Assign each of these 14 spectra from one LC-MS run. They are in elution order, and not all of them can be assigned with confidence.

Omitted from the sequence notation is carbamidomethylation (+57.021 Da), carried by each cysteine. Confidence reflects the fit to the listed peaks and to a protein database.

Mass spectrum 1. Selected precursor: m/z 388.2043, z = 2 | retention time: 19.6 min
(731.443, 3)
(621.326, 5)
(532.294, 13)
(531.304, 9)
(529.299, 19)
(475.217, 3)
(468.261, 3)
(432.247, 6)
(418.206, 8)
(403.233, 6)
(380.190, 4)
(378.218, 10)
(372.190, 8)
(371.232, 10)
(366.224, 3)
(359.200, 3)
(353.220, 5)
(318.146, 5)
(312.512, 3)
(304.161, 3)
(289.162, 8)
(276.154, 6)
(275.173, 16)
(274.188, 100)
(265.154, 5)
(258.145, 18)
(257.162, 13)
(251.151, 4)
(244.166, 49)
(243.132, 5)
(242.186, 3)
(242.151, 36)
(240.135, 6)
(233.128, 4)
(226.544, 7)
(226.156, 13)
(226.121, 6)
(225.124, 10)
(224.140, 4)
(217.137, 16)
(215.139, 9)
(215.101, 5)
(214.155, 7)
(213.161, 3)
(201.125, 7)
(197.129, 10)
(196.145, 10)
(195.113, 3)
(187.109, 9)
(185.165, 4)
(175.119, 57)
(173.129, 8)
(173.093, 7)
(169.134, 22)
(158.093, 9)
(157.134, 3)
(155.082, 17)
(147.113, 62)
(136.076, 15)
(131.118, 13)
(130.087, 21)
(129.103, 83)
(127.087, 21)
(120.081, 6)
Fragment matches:
mz,ion
147.113,y1 +K
244.166,y2 +P
621.326,y5 +YVD
155.082,b2 +GP
318.146,b3 +Y
129.103,y1-H2O
130.087,y1-NH3
226.156,y2-H2O
127.087,a2
475.217,internal PYVD
136.076,imm Y
Possible sequences:
1. GPYVDPK (0.45)
2. another sequence or form (0.55)

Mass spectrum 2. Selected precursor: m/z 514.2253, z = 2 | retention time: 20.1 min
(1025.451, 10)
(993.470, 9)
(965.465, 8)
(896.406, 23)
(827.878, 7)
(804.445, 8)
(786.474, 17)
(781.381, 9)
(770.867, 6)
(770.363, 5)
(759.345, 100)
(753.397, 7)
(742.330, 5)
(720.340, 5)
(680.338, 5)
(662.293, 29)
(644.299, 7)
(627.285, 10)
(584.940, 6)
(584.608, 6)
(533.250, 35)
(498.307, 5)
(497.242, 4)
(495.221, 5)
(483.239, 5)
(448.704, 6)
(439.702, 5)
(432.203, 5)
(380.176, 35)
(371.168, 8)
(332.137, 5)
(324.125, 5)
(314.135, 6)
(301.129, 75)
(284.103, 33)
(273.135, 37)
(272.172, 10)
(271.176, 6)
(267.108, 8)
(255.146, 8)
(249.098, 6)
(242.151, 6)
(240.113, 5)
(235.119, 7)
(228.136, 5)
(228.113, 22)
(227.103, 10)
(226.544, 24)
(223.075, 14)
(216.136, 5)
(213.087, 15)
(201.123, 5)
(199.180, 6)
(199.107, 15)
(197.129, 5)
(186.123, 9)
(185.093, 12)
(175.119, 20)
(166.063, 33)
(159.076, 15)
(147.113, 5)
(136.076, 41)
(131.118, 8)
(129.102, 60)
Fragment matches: none made
Possible sequences: no peptide assigned

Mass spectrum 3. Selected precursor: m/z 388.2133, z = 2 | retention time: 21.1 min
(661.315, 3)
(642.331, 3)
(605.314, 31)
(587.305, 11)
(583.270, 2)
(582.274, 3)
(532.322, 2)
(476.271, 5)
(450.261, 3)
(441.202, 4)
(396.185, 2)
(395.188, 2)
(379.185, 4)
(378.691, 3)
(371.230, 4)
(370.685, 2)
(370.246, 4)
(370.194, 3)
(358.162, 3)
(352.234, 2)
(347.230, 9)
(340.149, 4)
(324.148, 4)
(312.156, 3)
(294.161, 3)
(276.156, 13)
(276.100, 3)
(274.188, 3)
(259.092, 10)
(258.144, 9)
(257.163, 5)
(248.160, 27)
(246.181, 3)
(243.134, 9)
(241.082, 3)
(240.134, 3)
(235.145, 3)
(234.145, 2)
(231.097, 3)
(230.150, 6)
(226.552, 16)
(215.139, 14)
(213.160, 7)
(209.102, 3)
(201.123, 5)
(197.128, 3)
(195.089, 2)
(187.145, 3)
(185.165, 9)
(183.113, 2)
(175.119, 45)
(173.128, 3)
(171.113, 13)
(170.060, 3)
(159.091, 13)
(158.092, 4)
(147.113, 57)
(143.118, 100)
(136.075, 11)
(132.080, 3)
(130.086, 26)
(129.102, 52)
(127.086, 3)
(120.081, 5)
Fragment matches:
mz,ion
147.113,y1 +K
248.160,y2 +T
347.230,y3 +V
476.271,y4 +E
605.314,y5 +E
171.113,b2 +GI
129.102,y1-H2O
130.086,y1-NH3
230.150,y2-H2O
587.305,y5-H2O
143.118,a2
173.128,internal VT-CO
183.113,internal VT-H2O
201.123,internal VT
215.139,internal IE-CO
231.097,internal EE-CO
241.082,internal EE-H2O
243.134,internal IE
259.092,internal EE
340.149,internal EEV-H2O
358.162,internal EEV
Possible sequences:
1. GIEEVTK (0.80)
2. another sequence or form (0.20)

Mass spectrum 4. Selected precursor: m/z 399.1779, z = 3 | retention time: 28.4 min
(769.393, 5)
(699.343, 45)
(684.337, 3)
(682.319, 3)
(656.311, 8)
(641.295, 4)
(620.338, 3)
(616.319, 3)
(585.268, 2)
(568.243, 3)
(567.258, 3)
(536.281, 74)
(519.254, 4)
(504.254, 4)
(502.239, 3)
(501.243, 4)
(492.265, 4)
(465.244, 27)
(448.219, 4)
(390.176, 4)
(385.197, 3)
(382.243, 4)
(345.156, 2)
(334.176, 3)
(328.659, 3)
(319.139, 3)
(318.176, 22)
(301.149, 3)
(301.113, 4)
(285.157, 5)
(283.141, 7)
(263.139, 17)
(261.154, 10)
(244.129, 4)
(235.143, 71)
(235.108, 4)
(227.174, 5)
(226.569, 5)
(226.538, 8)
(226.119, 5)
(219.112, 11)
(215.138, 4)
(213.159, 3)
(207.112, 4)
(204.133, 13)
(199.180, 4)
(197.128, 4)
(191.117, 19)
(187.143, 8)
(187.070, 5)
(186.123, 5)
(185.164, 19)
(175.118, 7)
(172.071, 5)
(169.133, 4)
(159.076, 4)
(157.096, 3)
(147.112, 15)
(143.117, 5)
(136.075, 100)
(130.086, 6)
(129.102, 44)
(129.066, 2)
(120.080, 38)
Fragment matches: none made
Possible sequences: none found
Part of the spectrum fits: VYAFGNK (2+, m/z 399.71): y1 147.112, y2 261.154, b2 263.139, y3 318.176, b3 334.176, y4 465.244, y5 536.281, y6 699.343

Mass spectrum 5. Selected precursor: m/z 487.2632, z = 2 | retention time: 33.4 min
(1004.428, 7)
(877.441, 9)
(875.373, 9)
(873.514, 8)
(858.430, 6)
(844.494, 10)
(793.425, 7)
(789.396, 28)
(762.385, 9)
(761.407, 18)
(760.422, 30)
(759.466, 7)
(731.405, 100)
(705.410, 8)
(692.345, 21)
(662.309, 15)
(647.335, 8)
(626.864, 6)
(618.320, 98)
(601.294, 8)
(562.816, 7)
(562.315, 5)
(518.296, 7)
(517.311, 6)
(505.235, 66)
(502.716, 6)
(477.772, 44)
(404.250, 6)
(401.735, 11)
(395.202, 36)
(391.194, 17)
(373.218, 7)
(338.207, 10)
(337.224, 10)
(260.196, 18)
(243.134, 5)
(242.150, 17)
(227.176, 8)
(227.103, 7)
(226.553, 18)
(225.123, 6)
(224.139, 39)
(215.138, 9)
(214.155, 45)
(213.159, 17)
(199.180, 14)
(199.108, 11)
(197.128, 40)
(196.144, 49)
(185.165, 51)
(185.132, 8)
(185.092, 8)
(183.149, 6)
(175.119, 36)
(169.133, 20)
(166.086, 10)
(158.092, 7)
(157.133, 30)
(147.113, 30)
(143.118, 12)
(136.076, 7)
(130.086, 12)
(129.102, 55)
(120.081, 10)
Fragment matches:
mz,ion
147.113,y1 +K
692.345,y6
789.396,y7 +P
395.202,y7^2
129.102,y1-H2O
130.086,y1-NH3
157.133,a2
Possible sequences:
1. ALPSELSEK (0.70)
2. another sequence or form (0.30)
Likely also present: QLILNSER (2+, m/z 486.78): y1 175.119, b2 242.150, y3 391.194, y4 505.235, y5 618.320, y6 731.405, y7 844.494

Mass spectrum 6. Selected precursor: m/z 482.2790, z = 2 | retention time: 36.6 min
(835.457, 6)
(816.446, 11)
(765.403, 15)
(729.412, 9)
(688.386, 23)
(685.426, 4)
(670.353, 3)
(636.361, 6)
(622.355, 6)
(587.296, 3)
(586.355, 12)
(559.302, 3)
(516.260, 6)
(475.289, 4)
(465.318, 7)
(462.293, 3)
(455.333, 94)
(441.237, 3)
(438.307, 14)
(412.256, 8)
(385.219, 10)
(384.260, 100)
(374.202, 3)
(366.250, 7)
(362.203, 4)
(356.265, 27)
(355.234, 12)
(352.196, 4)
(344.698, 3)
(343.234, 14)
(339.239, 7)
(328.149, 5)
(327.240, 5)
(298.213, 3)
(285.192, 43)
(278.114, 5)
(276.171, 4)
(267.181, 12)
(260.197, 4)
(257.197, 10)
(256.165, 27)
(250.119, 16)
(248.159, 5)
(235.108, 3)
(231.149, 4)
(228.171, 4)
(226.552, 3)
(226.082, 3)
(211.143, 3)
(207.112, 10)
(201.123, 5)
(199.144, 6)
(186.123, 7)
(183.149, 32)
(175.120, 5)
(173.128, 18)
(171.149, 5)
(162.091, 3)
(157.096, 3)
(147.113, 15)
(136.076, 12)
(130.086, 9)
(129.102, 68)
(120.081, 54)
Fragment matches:
mz,ion
147.113,y1 +K
688.386,y6
835.457,y7 +F
276.171,b2 +KF
344.698,b6^2
129.102,y1-H2O
130.086,y1-NH3
120.081,imm F
Possible sequences:
1. KFVAELEK (0.45)
2. another sequence or form (0.55)

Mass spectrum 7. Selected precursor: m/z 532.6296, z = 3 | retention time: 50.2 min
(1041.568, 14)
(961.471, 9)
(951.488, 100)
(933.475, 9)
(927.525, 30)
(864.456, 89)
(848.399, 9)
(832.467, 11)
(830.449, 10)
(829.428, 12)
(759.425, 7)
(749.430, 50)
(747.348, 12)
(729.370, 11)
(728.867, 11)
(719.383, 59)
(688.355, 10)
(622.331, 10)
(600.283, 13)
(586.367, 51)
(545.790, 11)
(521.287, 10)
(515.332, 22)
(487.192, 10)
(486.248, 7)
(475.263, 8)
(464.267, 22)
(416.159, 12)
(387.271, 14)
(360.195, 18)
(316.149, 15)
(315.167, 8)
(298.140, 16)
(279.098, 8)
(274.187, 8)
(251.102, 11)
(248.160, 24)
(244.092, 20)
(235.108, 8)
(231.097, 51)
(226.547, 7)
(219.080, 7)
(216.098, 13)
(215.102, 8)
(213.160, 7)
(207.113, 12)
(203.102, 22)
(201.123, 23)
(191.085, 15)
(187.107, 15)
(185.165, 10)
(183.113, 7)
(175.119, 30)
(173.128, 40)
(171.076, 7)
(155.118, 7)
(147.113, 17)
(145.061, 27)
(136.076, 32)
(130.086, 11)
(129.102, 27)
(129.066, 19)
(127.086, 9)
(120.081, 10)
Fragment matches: none made
Possible sequences: not identified
Part of the spectrum fits: LSDYAQLVR (2+, m/z 532.79): y1 175.119, b2 201.123, y2 274.187, b3 316.149, y3 387.271, y4 515.332, y5 586.367, y6 749.430, y7 864.456, y8 951.488

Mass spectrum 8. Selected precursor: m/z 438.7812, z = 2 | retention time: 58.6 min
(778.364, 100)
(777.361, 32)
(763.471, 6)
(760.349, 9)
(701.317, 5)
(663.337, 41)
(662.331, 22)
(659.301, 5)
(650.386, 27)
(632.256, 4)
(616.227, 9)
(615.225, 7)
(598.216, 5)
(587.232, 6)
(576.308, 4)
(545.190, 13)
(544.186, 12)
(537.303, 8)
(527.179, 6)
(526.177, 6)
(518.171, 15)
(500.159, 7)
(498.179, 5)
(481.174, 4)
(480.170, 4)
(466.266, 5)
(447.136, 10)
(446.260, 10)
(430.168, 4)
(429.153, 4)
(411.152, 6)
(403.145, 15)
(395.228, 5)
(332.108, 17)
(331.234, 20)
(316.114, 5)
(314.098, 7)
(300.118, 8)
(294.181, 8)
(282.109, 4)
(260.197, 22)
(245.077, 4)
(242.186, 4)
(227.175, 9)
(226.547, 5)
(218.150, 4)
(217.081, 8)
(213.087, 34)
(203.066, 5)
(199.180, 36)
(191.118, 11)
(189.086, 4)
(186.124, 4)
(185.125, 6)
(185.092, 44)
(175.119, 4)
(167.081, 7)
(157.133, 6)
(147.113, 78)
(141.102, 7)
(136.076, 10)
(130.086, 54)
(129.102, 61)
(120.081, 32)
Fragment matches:
mz,ion
147.113,y1 +K
294.181,y2 +F
395.228,y3 +T
466.266,y4 +A
537.303,y5 +A
650.386,y6 +L
763.471,y7 +I
227.175,b2 +II
129.102,y1-H2O
130.086,y1-NH3
199.180,a2
120.081,imm F
Possible sequences:
1. IILAATFK (0.98)
Calculated mass: 875.5480 Da
Error: -0.2 ppm
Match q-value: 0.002
Protein match: Polymerase/histidinol phosphatase N-terminal domain-containing protein (Ferpe_0423, H9UAM0)
Location: 740-747
Residues the ladder does not order: none

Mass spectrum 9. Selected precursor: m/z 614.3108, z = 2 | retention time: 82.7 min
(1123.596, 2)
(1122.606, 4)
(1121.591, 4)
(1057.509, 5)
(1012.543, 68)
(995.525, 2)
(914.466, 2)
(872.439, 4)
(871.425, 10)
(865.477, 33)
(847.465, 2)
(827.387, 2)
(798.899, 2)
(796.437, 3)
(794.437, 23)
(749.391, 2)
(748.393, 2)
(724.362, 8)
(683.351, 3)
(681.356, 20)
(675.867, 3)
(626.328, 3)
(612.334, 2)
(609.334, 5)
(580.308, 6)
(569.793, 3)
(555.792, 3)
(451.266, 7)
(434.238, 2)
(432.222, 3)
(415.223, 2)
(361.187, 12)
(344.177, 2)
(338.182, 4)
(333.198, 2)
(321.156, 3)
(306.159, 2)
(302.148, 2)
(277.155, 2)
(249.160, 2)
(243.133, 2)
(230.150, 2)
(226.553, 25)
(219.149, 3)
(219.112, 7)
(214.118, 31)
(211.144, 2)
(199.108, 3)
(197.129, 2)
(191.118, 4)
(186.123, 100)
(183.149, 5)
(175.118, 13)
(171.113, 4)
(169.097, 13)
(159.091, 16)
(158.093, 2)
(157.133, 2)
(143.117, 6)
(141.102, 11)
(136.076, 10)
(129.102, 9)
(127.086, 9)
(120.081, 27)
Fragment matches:
mz,ion
175.118,y1 +R
609.334,y5
724.362,y6 +D
871.425,y7 +F
1057.509,y8 +W
171.113,b2 +GI
158.093,y1-NH3
143.117,a2
120.081,imm F
136.076,imm Y
159.091,imm W
Possible sequences:
1. GIWFDSYAIR (0.85)
2. another sequence or form (0.15)
Calculated mass: 1226.6084 Da
Error: -1.1 ppm
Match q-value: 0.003
Protein match: Glycosyl hydrolase-like 10 domain-containing protein (Ferpe_1019, H9UC85)
Location: 321-330
Residues the ladder does not order: G1-I2, S6-I9
Likely also present: NVFALTELYR (2+, m/z 613.33): b2 214.118, y2 338.182, b3 361.187, b4 432.222, y3 451.266, y4 580.308, y5 681.356, y6 794.437, y7 865.477, y8 1012.543

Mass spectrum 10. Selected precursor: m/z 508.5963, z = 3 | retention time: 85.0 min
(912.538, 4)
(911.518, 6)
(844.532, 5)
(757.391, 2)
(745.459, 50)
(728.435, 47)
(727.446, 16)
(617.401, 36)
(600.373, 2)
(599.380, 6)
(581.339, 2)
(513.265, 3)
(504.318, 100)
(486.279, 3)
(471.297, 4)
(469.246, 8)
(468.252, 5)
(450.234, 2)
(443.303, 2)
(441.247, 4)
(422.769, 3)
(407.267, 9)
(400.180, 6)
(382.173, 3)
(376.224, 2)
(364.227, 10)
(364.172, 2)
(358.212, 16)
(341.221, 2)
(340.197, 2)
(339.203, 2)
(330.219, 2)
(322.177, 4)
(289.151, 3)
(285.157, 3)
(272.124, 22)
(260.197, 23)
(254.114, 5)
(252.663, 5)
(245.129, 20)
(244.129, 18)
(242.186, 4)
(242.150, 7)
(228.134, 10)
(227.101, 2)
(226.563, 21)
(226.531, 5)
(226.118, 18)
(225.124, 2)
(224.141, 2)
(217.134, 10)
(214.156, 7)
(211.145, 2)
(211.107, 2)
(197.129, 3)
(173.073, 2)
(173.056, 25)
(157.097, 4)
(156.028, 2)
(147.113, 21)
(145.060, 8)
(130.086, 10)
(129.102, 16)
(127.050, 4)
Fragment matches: none made
Possible sequences: unassigned
Part of the spectrum fits: DGVQLPFLK (2+, m/z 508.79): y1 147.113, b2 173.056, y2 260.197, b3 272.124, b4 400.180, y3 407.267, y4 504.318, b5 513.265, y5 617.401, y6 745.459, b7 757.391, y7 844.532

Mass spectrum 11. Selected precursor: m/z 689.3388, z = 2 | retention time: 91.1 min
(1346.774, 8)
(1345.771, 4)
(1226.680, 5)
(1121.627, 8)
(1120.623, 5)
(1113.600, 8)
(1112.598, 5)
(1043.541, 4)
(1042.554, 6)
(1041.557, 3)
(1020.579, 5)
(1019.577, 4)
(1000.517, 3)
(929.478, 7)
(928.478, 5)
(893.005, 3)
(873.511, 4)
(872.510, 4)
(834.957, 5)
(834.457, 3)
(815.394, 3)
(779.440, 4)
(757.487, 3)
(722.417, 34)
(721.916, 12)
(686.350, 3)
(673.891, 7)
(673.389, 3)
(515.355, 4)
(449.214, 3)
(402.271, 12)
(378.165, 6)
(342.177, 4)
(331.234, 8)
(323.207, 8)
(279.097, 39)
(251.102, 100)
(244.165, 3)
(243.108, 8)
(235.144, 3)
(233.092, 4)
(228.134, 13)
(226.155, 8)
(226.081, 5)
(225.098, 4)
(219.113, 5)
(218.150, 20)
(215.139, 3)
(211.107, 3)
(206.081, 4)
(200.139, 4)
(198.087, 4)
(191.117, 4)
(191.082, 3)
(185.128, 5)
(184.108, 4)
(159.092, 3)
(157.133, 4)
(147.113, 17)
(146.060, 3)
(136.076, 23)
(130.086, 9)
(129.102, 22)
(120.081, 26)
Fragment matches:
mz,ion
147.113,y1 +K
244.165,y2 +P
342.177,y5^2 +EYF
219.113,b2 +FA
129.102,y1-H2O
130.086,y1-NH3
226.155,y2-H2O
191.117,a2
120.081,imm F
136.076,imm Y
Possible sequences:
1. FALFTDEYFPK (0.50)
2. another sequence or form (0.50)
Likely also present: DYVQNPPKTFDELIALAK (3+, m/z 688.03): y2 218.150, b2 279.097, y3 331.234, b3 378.165, y4 402.271, y5 515.355, y7 757.487, y8 872.510, y9 1019.577, y10 1120.623, y12 1345.771

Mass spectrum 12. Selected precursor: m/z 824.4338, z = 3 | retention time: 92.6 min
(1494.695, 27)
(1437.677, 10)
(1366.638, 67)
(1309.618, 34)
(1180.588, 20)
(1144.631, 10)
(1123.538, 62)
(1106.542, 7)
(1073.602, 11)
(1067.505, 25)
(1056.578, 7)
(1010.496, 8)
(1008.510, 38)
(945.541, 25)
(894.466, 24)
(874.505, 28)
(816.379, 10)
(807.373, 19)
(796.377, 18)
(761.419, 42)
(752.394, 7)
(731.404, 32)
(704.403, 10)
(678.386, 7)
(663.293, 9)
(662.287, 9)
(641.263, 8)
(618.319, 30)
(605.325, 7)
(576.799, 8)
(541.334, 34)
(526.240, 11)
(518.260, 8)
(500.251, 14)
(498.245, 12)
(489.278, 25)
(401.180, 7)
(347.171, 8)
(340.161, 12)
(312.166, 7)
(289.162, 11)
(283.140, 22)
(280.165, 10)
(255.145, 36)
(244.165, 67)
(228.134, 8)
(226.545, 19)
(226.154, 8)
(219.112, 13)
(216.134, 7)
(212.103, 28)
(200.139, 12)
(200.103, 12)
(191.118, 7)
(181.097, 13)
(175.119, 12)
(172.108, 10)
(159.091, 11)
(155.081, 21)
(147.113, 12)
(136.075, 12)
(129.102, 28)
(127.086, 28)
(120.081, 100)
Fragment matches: none made
Possible sequences: no peptide assigned

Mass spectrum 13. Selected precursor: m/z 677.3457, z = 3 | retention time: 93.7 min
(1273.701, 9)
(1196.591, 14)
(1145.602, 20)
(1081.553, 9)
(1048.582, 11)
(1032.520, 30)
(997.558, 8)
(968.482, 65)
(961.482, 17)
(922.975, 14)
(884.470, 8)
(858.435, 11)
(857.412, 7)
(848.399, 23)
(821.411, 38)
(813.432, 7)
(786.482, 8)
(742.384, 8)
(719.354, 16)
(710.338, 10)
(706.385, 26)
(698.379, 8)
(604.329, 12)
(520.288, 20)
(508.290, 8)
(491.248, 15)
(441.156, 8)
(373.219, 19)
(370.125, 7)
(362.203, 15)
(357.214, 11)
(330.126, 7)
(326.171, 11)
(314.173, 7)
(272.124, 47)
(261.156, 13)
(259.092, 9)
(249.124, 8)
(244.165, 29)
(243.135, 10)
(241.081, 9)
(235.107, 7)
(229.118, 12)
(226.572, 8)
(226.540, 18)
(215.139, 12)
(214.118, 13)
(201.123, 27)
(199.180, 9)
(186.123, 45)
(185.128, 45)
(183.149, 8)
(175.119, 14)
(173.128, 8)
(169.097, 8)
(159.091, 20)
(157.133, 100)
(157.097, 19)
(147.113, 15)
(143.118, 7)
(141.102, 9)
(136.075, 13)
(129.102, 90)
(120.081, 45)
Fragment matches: none made
Possible sequences: unassigned
Part of the spectrum fits: ALEEEALKIAIEDIETNK (3+, m/z 677.03): y1 147.113, b2 185.128, y2 261.156, b3 314.173, y3 362.203, y4 491.248, y5 604.329, y6 719.354, y7 848.399, b8 884.470, y8 961.482, b9 997.558, y9 1032.520, y10 1145.602, y11 1273.701

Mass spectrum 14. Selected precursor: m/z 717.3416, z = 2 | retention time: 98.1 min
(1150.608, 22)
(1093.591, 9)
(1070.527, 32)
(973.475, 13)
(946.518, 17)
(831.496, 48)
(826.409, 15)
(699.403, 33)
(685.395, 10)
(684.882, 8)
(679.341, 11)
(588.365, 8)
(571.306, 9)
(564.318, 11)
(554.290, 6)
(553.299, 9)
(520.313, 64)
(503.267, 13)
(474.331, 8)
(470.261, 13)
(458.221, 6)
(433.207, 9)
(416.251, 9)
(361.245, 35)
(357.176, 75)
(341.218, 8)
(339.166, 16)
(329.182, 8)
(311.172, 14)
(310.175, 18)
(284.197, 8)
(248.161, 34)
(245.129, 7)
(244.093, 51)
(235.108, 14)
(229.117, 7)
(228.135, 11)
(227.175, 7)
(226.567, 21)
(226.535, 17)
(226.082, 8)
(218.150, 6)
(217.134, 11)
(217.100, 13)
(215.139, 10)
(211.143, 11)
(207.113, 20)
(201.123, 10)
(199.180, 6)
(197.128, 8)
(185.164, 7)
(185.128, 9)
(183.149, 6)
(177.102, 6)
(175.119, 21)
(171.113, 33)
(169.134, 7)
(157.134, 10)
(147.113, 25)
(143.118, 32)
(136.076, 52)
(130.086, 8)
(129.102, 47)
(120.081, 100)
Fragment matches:
mz,ion
175.119,y1 +R
564.318,y4 +FIE
679.341,y5 +D
826.409,y6 +F
973.475,y7 +F
1070.527,y8 +P
235.108,b2 +FS
217.100,b2-H2O
207.113,a2
120.081,imm F
Possible sequences:
1. FSEPFFDFIER (0.95)
Calculated mass: 1432.6663 Da
Error: +1.6 ppm
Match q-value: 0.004
Protein match: Glycosyltransferase (Ferpe_0114, H9U9T1)
Location: 13-23
Residues the ladder does not order: F1-S2, F8-E10

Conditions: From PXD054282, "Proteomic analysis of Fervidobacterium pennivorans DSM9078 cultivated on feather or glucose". This sample is of Fervidobacterium pennivorans DSM 9078 origin. The sample: strain: DSM 9078; genome: CP003260. Proteins were subjected to digestion with trypsin. Analysis was carried out on Orbitrap Exploris 480.